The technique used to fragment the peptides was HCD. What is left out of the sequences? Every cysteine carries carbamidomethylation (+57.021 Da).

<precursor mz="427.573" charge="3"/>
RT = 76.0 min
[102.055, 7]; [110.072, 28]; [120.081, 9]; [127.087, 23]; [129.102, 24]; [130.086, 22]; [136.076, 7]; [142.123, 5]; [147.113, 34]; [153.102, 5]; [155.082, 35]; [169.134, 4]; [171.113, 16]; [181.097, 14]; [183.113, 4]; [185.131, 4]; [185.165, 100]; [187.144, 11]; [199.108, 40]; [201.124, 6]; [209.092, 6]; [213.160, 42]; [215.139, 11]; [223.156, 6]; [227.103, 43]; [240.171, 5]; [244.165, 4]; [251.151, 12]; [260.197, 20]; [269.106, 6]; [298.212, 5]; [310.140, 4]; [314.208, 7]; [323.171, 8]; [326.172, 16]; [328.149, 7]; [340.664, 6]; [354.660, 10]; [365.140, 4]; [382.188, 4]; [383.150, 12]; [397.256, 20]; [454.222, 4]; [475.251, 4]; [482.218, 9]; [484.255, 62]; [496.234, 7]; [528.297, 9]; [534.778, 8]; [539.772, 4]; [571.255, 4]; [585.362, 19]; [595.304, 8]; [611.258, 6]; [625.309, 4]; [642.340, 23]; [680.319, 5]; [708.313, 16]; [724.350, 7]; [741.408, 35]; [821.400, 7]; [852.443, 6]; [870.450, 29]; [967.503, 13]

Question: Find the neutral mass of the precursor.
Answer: Taking the proton mass 1.00728 off the m/z and then multiplying by 3 gives 1279.697 Da.

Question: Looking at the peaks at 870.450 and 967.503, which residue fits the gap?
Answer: The separation is 97.053, consistent with proline (P) at residue mass 97.053.

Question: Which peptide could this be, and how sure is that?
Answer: VLTPEVNMHIK
Confidence: 99%

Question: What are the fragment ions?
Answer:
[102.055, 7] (immonium E); [110.072, 28] (immonium H); [120.081, 9] (?); [127.087, 23] (?); [129.102, 24] (y1-H2O); [130.086, 22] (y1-NH3); [136.076, 7] (?); [142.123, 5] (?); [147.113, 34] (y1); [153.102, 5] (?); [155.082, 35] (?); [169.134, 4] (?); [171.113, 16] (int. TP-CO); [181.097, 14] (int. TP-H2O); [183.113, 4] (?); [185.131, 4] (?); [185.165, 100] (a2); [187.144, 11] (int. LT-CO); [199.108, 40] (int. TP); [201.124, 6] (?); [209.092, 6] (int. PE-H2O); [213.160, 42] (b2); [215.139, 11] (int. LT); [223.156, 6] (int. HI-CO); [227.103, 43] (int. PE); [240.171, 5] (?); [244.165, 4] (?); [251.151, 12] (int. HI); [260.197, 20] (y2); [269.106, 6] (int. MH); [298.212, 5] (?); [310.140, 4] (int. TPE-H2O); [314.208, 7] (b3); [323.171, 8] (y8+++); [326.172, 16] (int. PEV); [328.149, 7] (int. TPE); [340.664, 6] (?); [354.660, 10] (?); [365.140, 4] (?); [382.188, 4] (int. MHI); [383.150, 12] (int. NMH); [397.256, 20] (y3); [454.222, 4] (?); [475.251, 4] (y8-H2O++); [482.218, 9] (int. VNMH); [484.255, 62] (y8++); [496.234, 7] (int. NMHI); [528.297, 9] (y4); [534.778, 8] (y9++); [539.772, 4] (?); [571.255, 4] (int. PEVNM); [585.362, 19] (?); [595.304, 8] (?); [611.258, 6] (?); [625.309, 4] (y5-NH3); [642.340, 23] (y5); [680.319, 5] (?); [708.313, 16] (int. PEVNMH); [724.350, 7] (?); [741.408, 35] (y6); [821.400, 7] (?); [852.443, 6] (y7-H2O); [870.450, 29] (y7); [967.503, 13] (y8)